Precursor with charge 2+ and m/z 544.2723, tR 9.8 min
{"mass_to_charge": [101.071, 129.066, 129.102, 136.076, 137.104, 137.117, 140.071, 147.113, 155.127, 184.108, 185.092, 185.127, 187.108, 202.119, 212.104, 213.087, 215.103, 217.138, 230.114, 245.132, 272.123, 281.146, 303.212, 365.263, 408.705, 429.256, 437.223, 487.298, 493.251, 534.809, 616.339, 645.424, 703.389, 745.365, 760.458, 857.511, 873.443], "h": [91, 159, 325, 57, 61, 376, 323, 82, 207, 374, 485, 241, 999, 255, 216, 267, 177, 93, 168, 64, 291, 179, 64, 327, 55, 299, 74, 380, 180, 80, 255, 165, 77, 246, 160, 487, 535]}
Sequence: DVGAEEPSRK (prob. 0.99)
Molecular formula: C44H74N14O18
Monoisotopic mass: 1086.5306 Da
Precursor mass error: -0.5 ppm
Source protein: ATPase family AAA domain-containing protein 5 (ATAD5, Q96QE3)
Protein's organism: Homo sapiens
Observed mass: 1086.530 Da
Residues whose order the peaks leave open: D1-V2, A4-E5, P7-S8
Explained peaks: a2 187.108, y8 873.443, y4 487.298, y1-H2O 129.102, b3 272.123, y5 616.339, b2 215.103, y1 147.113, y8++ 437.223, y2 303.212

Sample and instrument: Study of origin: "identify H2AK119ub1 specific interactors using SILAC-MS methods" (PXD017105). The origin of the sample is Homo sapiens. Sample conditions: strain: HEK293T; material: nuclear extract pull-down; extract: mononucleosome pull-down, in-gel digest; bait: H2AK119ub1 mononucleosome and unmodified H2A mononucleosome mixed. Digest: trypsin. The spectra come from Q Exactive, and fragmentation was by HCD.